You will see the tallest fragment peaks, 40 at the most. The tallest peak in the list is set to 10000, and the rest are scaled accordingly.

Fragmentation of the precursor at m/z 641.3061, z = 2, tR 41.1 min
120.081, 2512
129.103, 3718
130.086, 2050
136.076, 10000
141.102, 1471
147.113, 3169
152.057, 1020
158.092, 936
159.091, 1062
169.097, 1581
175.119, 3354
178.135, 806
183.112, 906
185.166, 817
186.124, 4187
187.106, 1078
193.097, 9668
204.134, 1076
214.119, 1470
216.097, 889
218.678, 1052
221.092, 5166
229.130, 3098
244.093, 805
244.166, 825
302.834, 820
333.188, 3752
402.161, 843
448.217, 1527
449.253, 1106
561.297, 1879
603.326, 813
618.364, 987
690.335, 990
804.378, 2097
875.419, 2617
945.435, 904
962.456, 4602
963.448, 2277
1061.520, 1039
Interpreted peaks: {"175.119": "y1+ +R", "333.188": "y3+ +SA", "448.217": "y4+ +D", "561.297": "y5+ +L", "690.335": "y6+ +E", "804.378": "y7+ +N", "875.419": "y8+ +A", "962.456": "y9+ +S", "1061.520": "y10+ +V", "221.092": "b2+ +GY", "158.092": "y1-NH3+", "229.130": "y2-NH3+", "945.435": "y9-NH3+", "193.097": "a2+", "169.097": "int(VS-H2O)", "187.106": "int(VS)", "216.097": "int(NE-CO)", "244.093": "int(NE)", "402.161": "int(SANE)", "136.076": "Y immonium"}
Candidate peptides: {"GYVSANELDSAR": "99%"}
Precursor error: -1.6 ppm
Matched intensity: 64%
Cleavages seen: 9 of 11
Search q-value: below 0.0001
From protein: HlyD-family secretion protein (PMI3432, B4F2J9)
Organism: Proteus mirabilis
Stretches of unproven order: G1-Y2, S10-A11

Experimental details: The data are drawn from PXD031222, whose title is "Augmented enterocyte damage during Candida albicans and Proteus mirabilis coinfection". Organisms in this study: Candida albicans and Proteus mirabilis HI4320. Recorded for this sample: strain: HI4320; medium: KBM cell culture medium; treatment: none (unconditioned medium); time: 5 h. The peptides come from proteins digested with trypsin. What were the spectra measured on? Q Exactive HF.